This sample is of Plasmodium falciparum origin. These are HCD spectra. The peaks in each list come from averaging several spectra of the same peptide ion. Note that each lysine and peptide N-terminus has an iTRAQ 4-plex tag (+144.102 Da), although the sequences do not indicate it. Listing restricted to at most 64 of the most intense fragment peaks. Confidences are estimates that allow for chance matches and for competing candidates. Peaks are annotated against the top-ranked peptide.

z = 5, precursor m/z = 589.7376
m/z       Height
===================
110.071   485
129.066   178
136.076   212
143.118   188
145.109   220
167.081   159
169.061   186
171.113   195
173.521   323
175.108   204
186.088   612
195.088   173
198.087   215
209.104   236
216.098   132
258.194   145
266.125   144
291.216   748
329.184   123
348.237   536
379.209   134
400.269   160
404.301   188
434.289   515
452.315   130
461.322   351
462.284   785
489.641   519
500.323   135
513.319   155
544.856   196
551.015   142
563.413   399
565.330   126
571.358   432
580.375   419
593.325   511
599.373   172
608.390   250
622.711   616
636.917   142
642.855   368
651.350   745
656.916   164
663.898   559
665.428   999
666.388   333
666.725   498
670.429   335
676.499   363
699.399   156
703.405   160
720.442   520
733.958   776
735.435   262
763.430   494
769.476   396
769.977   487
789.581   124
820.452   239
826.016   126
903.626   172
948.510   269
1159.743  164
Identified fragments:
110.071  H immonium
143.118  int(GL-CO)
145.109  tag ion
171.113  int(GL)
186.088  int(GQ)
195.088  int(HG)
198.087  int(GSA-H2O)
209.104  int(AH)
216.098  int(GSA)
258.194  b1+
266.125  int(AHG)
291.216  y1+
329.184  int(GSAL)
379.209  int(LAHG)
434.289  a3+
452.315  y5++
462.284  b3+
489.641  y11+++
513.319  y12+++
544.856  y7++
551.015  y13+++
563.413  y2+
565.330  a4+
580.375  y8++
593.325  b4+
622.711  y16+++
636.917  y9++
656.916  y10-NH3++
665.428  y10++
666.388  y17+++
666.725  y17+++ isotope
676.499  y3+
733.958  y11++
735.435  a6+
763.430  b6+
769.476  y12++
769.977  y12++ isotope
789.581  y4+
820.452  b7+
826.016  y13++
903.626  y5+
948.510  b8+
1159.743  y8+
Sequence: LGFMGLGQMGSALAHGIANANIIKK
P(correct): 99%
Monoisotopic mass: 2943.6516 Da
Cleavages seen: 19 of 24
Residues the ladder does not order: G2-F3, G5-L6, G10-A12, N19-A20